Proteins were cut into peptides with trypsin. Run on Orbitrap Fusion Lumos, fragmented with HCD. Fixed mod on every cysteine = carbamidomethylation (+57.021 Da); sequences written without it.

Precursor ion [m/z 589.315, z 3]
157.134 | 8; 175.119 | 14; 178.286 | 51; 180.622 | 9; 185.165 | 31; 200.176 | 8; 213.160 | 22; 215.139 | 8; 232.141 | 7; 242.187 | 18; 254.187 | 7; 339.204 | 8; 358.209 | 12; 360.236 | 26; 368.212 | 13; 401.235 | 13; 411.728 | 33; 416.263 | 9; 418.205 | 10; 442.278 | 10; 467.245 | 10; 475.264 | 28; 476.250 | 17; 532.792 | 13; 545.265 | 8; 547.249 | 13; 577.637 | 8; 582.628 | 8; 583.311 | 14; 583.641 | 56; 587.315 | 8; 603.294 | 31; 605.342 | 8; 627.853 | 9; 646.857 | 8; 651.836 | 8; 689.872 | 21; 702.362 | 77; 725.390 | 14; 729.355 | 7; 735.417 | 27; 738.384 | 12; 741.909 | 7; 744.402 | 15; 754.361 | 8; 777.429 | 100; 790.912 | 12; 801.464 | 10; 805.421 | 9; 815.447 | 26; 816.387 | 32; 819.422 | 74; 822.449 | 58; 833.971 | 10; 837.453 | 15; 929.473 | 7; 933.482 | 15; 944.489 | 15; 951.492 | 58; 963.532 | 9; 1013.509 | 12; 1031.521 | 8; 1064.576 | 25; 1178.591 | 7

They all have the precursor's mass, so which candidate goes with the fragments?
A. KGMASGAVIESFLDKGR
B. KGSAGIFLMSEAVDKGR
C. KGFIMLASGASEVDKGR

KGMASGAVIESFLDKGR, choice A.

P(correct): 99%
Interpreted peaks: y1 (175.119), y3^2 (180.622), int VI-CO (185.165), int VI (213.160), y2 (232.141), y3 (360.236), y6^2 (368.212), y7^2 (411.728), y8-H2O^2 (467.245), y4 (475.264), y8^2 (476.250), y9^2 (532.792), precursor-H2O^3 (583.311), precursor-NH3^3 (583.641), b7 (603.294), y13^2 (689.872), b8 (702.362), y14^2 (725.390), y6 (735.417), y15^2 (790.912), y7-NH3 (805.421), b9 (815.447), y16^2 (819.422), y7 (822.449), y8-H2O (933.482), b10 (944.489), y8 (951.492), b11-H2O (1013.509), b11 (1031.521), y9 (1064.576), b12 (1178.591)